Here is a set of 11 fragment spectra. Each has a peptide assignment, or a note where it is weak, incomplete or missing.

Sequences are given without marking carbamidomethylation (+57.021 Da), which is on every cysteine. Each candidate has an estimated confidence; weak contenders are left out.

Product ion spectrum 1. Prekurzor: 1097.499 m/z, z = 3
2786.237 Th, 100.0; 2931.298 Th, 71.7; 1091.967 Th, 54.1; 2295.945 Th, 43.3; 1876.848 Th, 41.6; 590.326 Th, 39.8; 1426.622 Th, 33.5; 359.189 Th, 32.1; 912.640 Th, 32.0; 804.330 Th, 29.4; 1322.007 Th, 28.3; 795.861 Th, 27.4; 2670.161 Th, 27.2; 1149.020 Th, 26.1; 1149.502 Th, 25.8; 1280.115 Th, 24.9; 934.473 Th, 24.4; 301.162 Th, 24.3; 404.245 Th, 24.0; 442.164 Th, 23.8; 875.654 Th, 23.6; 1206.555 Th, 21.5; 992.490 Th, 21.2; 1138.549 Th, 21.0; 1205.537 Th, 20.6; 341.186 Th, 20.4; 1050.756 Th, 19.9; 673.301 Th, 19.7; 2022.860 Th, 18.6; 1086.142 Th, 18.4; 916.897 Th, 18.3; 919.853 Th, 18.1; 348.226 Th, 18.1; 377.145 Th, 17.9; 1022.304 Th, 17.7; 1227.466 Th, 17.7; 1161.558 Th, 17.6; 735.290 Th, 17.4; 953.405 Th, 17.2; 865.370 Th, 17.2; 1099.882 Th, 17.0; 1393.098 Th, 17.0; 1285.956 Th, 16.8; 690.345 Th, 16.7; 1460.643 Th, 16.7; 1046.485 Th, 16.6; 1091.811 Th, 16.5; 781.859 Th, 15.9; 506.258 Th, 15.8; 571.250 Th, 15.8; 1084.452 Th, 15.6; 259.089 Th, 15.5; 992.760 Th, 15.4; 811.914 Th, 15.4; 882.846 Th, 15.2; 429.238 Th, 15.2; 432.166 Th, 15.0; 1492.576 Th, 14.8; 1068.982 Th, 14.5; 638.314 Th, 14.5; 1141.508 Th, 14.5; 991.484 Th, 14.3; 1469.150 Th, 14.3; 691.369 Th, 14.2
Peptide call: SGTIFDNFLITNDEAYAEEFGNETWGVTK plus a sodium ion in place of a proton (+21.982 Da), site not determined
Confidence: low, 40%
Other candidates: none of these (low, 60%)
Peak annotations:
1091.967	y19(2+)
2295.945	y20
590.326	y5
359.189	b4
2670.161	y23
934.473	y8
404.245	y4
1138.549	y10
341.186	b4-18
377.145	int(FDN)
865.370	b8-17
1393.098	y24(2+)
1091.811	parent-17(3+)
506.258	b5
991.484	y9
691.369	y6

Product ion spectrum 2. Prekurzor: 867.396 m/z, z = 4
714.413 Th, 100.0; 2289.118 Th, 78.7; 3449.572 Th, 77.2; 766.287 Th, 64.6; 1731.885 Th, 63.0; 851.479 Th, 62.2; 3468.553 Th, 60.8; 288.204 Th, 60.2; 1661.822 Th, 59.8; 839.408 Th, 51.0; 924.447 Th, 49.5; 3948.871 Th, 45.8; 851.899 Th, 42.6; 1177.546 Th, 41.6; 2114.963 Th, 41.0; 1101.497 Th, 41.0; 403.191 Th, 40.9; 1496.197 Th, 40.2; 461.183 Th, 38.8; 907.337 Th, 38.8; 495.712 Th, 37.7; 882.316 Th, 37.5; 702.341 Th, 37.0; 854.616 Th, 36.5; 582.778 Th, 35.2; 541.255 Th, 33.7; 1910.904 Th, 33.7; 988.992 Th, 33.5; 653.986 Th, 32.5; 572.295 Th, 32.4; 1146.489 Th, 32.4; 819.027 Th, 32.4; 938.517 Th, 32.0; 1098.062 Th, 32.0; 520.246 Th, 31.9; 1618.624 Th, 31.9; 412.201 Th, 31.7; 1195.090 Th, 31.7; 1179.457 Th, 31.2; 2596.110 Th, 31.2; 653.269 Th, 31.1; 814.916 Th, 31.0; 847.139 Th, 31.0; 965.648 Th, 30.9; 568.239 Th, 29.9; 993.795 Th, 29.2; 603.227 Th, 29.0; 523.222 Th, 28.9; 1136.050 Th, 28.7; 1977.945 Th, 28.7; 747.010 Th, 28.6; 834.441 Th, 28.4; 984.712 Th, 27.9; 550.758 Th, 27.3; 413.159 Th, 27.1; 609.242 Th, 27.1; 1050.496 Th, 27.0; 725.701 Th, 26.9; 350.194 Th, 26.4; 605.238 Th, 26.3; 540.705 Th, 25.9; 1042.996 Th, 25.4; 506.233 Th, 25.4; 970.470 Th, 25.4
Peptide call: [Delta:H(2)C(2)]-M[Oxidation]EWNYDAQVNAQQWADKCTFSHSPIELR
Confidence: very low, 35%
Other candidates: none of these (medium, 65%)
Peak annotations:
714.413	y6
766.287	b5
851.479	y7
288.204	y2
461.183	a3
938.517	y8
1179.457	b9
603.227	b4
1136.050	y19-17(2+)
834.441	y7-17
1042.996	y17-18(2+)

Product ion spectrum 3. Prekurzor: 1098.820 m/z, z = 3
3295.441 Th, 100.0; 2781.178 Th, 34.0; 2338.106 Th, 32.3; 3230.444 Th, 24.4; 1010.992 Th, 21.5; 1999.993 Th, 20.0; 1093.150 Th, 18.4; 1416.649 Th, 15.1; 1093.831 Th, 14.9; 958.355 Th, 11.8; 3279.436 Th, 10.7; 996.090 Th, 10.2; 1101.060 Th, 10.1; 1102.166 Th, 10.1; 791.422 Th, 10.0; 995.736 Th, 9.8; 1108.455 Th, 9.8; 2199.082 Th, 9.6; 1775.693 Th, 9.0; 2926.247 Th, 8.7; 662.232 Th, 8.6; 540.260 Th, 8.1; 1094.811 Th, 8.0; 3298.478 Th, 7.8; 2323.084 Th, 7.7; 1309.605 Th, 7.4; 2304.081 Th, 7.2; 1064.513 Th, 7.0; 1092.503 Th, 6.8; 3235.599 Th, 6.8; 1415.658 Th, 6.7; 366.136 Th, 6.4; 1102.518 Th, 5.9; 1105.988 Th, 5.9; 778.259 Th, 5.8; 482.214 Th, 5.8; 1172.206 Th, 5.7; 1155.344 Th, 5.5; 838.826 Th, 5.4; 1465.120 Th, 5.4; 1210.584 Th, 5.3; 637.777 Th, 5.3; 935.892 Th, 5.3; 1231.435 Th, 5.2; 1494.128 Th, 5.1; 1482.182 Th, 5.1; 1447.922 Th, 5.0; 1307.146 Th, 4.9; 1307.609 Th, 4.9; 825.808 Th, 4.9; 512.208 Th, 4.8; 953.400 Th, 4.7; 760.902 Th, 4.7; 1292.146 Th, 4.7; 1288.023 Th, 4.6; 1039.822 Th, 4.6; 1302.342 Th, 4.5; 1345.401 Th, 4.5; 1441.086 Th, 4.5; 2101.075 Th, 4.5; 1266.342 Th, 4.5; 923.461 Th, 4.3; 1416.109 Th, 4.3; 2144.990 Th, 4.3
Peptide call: DAMM[Oxidation]SQNYSETPGPEVIVNNQCSTTNLQK and a sodium ion in place of a proton (+21.982 Da), position not fixed by the fragments
Confidence: very low, 25%
Other candidates: DAM[Oxidation]MSQNYSETPGPEVIVNNQCSTTNLQK, carrying a sodium ion in place of a proton (+21.982 Da) at an undetermined site (very low, 15%); none of these (low, 60%)
Positional isomers that this scan does not fully resolve.
Peak annotations (best match):
2338.106	y21
1010.992	y18(2+)
1093.150	parent-17(3+)
791.422	y7
1775.693	b16
662.232	b6-18
540.260	y9(2+)
1415.658	y25(2+)
1307.609	y11

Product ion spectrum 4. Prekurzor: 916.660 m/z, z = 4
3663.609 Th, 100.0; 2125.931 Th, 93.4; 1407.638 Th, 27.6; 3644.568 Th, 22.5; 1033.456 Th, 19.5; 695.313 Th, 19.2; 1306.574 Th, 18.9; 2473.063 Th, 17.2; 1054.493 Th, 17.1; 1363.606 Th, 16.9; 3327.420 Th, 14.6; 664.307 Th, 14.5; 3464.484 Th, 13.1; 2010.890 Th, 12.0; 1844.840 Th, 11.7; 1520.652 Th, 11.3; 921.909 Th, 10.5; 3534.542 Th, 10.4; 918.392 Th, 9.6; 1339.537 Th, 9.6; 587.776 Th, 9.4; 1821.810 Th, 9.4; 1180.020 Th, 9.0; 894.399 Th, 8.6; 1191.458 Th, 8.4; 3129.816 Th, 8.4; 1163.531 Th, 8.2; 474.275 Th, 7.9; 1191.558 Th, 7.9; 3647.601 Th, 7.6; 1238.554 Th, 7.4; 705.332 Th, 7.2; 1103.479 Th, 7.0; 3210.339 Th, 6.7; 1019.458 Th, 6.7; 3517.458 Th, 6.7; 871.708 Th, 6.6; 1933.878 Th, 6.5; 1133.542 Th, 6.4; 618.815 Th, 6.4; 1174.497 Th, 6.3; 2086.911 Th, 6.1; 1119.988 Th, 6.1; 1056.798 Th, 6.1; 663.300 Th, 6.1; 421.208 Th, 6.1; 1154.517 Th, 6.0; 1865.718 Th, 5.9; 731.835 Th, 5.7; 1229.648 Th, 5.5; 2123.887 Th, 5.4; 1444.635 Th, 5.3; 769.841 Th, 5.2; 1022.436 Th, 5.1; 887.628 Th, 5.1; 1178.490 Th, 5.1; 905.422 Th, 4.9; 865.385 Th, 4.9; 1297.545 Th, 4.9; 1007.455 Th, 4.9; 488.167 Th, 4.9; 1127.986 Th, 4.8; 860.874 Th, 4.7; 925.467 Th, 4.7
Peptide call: KAHCLSEVEHDTMPADLPAIAADFVEDQEVCK, carrying a calcium ion in place of two protons (+37.947 Da) at an undetermined site
Confidence: low, 40%
Other candidates: none of these (low, 60%)
Peak annotations:
3663.609	parent
2125.931	y19
1407.638	b12
695.313	b12-18(2+)
1306.574	b11
2473.063	y22
1054.493	b9
3327.420	y29
3464.484	y30
2010.890	y18-18
1520.652	b13-18
921.909	y16(2+)
587.776	b10-17(2+)
1821.810	b16
1191.458	y9
1191.558	b10
3517.458	b31
1119.988	y20-18(2+)
663.300	y5
769.841	b13(2+)
865.385	y15(2+)
1007.455	b18-18(2+)
925.467	b8

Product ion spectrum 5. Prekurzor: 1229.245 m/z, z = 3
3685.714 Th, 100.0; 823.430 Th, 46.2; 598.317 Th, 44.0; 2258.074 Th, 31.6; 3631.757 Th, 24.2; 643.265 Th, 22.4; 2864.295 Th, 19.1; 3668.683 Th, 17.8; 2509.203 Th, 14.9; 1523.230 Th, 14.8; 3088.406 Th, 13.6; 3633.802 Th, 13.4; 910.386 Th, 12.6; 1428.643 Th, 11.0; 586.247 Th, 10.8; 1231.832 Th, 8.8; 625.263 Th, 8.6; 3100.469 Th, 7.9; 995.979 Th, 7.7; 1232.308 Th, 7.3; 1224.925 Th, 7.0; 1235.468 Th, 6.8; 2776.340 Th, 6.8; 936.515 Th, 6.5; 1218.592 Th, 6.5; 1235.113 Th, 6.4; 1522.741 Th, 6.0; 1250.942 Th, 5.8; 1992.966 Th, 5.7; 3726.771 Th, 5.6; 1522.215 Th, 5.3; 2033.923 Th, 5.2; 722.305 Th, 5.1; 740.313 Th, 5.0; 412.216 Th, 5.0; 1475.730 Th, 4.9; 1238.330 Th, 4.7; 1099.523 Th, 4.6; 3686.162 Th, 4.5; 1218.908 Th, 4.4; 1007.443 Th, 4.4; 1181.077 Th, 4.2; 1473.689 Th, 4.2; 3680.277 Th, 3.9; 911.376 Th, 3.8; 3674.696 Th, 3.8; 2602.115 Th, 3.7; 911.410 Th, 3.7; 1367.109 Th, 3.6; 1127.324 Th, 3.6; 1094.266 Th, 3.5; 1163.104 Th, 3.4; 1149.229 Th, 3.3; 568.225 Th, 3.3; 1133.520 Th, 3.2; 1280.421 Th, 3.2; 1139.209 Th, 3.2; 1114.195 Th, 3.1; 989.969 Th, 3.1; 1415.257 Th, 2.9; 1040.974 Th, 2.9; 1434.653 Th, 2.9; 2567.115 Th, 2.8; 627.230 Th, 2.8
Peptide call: TGDSGPAGPP[Oxidation]GPP[Oxidation]GPPGPP[Oxidation]GPPSGGYDFSFLPQPPQEK
Confidence: very low, 35%
Other candidates: none of these (medium, 65%)
Peak annotations:
3685.714	parent
823.430	y7
598.317	y5
2258.074	y21
643.265	b8
2509.203	y24
3088.406	b33
910.386	b11
1428.643	b17
586.247	b7
625.263	b8-18
3100.469	y31
995.979	y18(2+)
2776.340	y27
936.515	y8
1522.215	y30(2+)
2033.923	b24
722.305	b9-18
740.313	b9
412.216	y7(2+)
1007.443	b12
1473.689	y29(2+)
568.225	b7-18

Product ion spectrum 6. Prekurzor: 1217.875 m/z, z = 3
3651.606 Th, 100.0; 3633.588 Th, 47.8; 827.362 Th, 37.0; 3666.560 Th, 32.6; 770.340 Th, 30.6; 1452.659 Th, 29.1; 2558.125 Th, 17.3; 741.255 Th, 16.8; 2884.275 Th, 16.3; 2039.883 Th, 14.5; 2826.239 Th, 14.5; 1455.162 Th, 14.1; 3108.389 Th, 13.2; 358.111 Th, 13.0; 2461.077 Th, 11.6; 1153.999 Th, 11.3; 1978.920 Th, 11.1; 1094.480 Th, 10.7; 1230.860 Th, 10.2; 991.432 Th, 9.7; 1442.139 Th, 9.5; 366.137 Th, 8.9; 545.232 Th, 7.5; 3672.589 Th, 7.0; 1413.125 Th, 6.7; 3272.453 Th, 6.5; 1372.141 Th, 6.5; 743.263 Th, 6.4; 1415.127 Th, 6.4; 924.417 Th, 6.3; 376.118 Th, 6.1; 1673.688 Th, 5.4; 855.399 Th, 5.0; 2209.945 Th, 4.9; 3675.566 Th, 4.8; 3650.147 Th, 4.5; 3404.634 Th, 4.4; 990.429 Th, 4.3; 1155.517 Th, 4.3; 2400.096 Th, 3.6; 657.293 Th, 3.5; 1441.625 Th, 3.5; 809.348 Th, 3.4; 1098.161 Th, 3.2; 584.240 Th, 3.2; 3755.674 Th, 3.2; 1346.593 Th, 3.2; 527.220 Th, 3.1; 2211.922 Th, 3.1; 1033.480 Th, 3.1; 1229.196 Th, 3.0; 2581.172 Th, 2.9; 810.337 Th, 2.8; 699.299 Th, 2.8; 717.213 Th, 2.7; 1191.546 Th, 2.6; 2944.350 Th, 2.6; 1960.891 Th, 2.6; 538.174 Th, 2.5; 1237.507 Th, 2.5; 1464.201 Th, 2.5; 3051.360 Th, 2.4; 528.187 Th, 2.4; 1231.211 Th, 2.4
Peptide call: GSQGSQGPAGPP[Oxidation]GPPGPP[Oxidation]GPP[Oxidation]GVSGGGYDFGFEGDFYR
Confidence: very low, 35%
Other candidates: none of these (medium, 65%)
Peak annotations:
3651.606	parent
827.362	b10
770.340	b9
2558.125	y25
2039.883	y19
2461.077	y24
1153.999	y22(2+)
1978.920	b23
1094.480	b13
1442.139	y29(2+) 13C
545.232	b6
1413.125	y28(2+)
924.417	b11
1673.688	y15
2209.945	y21
990.429	y8
2400.096	b28
657.293	y5
1441.625	y29(2+)
809.348	b10-18
584.240	b7-18
527.220	b6-18
810.337	b10-17
699.299	b8
1191.546	b14
1960.891	b23-18

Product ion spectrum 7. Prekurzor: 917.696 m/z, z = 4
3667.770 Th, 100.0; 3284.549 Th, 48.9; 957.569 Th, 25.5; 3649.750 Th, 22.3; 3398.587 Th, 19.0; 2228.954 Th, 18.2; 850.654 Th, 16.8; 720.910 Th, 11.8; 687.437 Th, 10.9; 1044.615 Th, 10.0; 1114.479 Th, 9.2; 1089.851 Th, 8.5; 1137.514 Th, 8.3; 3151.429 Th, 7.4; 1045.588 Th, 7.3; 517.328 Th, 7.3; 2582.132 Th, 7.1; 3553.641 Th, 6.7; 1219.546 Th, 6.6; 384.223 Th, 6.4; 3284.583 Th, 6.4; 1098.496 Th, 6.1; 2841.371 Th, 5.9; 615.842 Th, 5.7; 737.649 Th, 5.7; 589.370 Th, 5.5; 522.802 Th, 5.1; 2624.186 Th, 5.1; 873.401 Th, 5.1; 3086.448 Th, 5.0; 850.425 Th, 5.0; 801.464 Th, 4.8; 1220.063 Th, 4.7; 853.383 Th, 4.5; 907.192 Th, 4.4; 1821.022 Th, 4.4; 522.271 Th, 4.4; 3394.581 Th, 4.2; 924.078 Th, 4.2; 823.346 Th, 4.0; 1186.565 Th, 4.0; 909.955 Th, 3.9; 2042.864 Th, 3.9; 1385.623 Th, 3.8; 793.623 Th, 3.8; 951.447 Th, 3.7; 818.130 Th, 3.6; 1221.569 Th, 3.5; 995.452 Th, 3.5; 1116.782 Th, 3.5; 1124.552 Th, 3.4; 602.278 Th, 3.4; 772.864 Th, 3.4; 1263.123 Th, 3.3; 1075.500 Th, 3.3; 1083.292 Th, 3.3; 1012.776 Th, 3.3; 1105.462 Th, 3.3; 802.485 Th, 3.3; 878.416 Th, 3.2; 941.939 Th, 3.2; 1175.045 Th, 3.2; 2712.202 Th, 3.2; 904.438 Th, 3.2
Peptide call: LGVNPTSCHGWVLGEHGDSSVPIWSGVNVAGVTLK with a calcium ion in place of two protons (+37.947 Da); the site is not settled
Confidence: low, 40%
Other candidates: none of these (low, 60%)
Peak annotations:
3667.770	parent
3284.549	y31
957.569	y10
3398.587	y32
720.910	y14(2+)
687.437	y7
1044.615	y11
1114.479	b21(2+)
3151.429	b30
517.328	y5
1219.546	b23(2+)
384.223	b4
615.842	y12(2+)
522.802	y11(2+)
2624.186	b24
3086.448	y29
823.346	b15(2+)
1105.462	b21-18(2+)

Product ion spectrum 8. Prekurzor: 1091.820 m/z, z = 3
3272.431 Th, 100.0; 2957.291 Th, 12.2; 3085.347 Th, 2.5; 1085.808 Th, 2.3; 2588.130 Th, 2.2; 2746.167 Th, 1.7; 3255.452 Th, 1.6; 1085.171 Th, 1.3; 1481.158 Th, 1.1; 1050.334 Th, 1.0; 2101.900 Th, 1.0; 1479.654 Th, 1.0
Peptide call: VSEPICGSNQVTYEGECHLCSGILYEDR selected as M+1
Confidence: low, 55%
Other candidates: none of these (low, 45%)
Peak annotations:
3272.431	parent
2957.291	y25
1085.808	parent-17(3+)
2101.900	y17

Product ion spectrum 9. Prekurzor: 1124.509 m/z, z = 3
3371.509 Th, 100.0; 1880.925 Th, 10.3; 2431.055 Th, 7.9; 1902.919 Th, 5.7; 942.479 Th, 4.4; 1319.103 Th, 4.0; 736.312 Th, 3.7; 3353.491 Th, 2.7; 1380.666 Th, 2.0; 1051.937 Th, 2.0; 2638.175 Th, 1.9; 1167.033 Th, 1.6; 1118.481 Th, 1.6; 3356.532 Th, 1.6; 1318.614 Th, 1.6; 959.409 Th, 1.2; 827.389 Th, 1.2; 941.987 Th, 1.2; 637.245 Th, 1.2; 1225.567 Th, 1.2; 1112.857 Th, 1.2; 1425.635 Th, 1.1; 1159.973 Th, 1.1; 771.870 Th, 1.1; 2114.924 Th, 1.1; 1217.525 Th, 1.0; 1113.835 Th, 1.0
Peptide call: TTSTMDVSTDSEDVPQLSGQSEIPSAEDLPGR with a sodium ion in place of a proton (+21.982 Da) (unlocalised)
Confidence: low, 40%
Other candidates: none of these (low, 60%)
Peak annotations:
1880.925	y18
2431.055	b23
736.312	b7
1380.666	y13-18
1167.033	y22(2+)
1118.481	parent-18(3+)
1318.614	y25(2+)
827.389	y8-17
637.245	b6
1425.635	y27(2+)
771.870	y15(2+)

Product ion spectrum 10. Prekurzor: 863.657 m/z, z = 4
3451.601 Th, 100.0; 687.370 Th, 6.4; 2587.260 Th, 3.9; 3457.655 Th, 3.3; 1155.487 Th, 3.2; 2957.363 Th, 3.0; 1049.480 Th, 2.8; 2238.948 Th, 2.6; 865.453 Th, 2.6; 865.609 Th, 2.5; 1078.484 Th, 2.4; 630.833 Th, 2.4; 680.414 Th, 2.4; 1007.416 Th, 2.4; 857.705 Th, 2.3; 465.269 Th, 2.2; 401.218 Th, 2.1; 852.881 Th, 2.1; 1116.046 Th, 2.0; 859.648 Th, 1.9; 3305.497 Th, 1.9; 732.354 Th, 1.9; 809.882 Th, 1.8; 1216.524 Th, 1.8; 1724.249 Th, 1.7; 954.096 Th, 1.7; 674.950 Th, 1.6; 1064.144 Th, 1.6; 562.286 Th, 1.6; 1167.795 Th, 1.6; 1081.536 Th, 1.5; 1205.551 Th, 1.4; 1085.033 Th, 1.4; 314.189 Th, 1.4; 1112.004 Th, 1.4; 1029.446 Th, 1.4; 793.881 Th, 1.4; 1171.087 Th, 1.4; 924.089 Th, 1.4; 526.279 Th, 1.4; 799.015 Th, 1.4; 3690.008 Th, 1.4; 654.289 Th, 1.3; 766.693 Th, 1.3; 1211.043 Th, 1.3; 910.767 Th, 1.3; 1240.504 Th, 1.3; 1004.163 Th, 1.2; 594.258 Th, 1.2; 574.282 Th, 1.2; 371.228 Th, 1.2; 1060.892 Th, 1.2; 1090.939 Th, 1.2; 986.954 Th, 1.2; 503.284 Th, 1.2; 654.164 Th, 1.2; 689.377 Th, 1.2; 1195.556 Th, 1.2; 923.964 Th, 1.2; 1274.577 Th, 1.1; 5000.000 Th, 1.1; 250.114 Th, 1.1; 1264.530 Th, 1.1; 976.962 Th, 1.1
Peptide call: AFQFVETHGEVCPANWTPESPTIKPSPTASK with a potassium ion in place of a proton (+37.956 Da); the site is not settled
Confidence: low, 40%
Other candidates: none of these (low, 60%)
Peak annotations:
3451.601	parent
687.370	y7
2238.948	b19
1078.484	y29(3+)
3305.497	b30
1085.033	y20(2+)
910.767	y25(3+)
503.284	y5

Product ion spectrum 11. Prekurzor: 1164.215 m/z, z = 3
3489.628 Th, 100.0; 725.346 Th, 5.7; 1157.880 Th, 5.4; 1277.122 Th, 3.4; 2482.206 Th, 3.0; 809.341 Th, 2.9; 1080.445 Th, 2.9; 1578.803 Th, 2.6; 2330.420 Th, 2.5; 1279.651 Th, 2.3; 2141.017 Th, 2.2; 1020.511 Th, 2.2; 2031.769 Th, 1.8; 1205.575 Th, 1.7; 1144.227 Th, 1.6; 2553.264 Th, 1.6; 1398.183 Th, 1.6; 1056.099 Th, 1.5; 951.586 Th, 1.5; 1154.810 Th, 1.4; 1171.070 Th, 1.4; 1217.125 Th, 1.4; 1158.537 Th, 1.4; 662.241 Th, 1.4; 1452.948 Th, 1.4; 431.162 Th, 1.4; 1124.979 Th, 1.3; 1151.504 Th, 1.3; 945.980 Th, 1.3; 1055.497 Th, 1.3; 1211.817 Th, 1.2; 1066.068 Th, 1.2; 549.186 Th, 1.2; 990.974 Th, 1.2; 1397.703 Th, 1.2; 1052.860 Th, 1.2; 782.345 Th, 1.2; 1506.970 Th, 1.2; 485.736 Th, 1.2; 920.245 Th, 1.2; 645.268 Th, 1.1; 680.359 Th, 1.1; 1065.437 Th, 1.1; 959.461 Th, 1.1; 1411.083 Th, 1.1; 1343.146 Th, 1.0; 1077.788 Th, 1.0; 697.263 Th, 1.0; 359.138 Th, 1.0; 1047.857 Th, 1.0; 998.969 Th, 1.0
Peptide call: M[Oxidation]DAQSFLEAAASTNFPTN[Deamidated]KPPPPSPVVQDECK
Confidence: medium, 65%
Other candidates: M[Oxidation]DAQSFLEAAASTN[Deamidated]FPTNKPPPPSPVVQDECK (very low, 15%); none of these (very low, 20%)
Positional isomers that this scan does not fully resolve.
Peak annotations (best match):
725.346	y13(2+)
1277.122	y24(2+)
2482.206	y23
809.341	b7
1080.445	b10
2553.264	y24
1398.183	y26(2+)
1158.537	y10
662.241	y5-17
1151.504	b11
945.980	y17(2+)

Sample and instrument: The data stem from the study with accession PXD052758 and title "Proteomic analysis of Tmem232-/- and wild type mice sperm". organism=Mus musculus. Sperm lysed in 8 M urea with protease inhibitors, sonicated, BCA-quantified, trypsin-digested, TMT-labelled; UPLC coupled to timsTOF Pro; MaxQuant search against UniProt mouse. Protease used: trypsin. Spectra were acquired on timsTOF Pro. The software merged each recognised isotope cluster into one peak at charge 1.